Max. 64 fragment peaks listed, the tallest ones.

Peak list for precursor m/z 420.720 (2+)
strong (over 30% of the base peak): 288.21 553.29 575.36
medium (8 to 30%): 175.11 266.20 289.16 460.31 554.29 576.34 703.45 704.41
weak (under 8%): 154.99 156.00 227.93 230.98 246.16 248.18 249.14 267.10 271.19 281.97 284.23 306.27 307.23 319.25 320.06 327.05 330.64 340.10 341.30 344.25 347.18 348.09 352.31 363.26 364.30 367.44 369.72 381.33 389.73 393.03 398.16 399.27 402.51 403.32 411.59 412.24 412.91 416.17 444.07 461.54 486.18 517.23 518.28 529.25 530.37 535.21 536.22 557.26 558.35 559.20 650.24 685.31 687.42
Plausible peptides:
1. HKN[Deamidated]GDIR, probability 99%
Elemental formula: C34H57N13O12
Intensity explained: 75%
Backbone bonds with an ion: 6 of 6
Measured neutral mass: 839.425 Da
Order taken from the database: none
Explained peaks: 175.11 (y(1)), 248.18 (b(2)-H2O), 266.20 (b(2)), 271.19 (y(2)-NH3), 288.21 (y(2)), 352.31 (y(6)²⁺), 363.26 (b(3)-H2O), 364.30 (b(3)-NH3), 381.33 (b(3)), 403.32 (y(3)), 460.31 (y(4)), 553.29 (b(5)), 554.29 (b(5) isotope), 557.26 (y(5)-H2O), 558.35 (y(5)-NH3), 559.20 (y(5)-NH3 isotope), 575.36 (y(5)), 576.34 (y(5) isotope), 703.45 (y(6)), 704.41 (y(6) isotope)

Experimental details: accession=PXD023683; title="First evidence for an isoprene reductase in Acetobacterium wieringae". Conditions of this sample: organism: enrichment culture (Acetobacterium wieringae and Comamonas sp.); material: cells; medium: H2/bicarbonate minimal medium; treatment: no isoprene; time: 10 days. Proteins were digested with trypsin. Fragmentation was carried out by HCD, with Orbitrap Fusion Lumos as the instrument. Fragment tolerance: 0.5 m/z.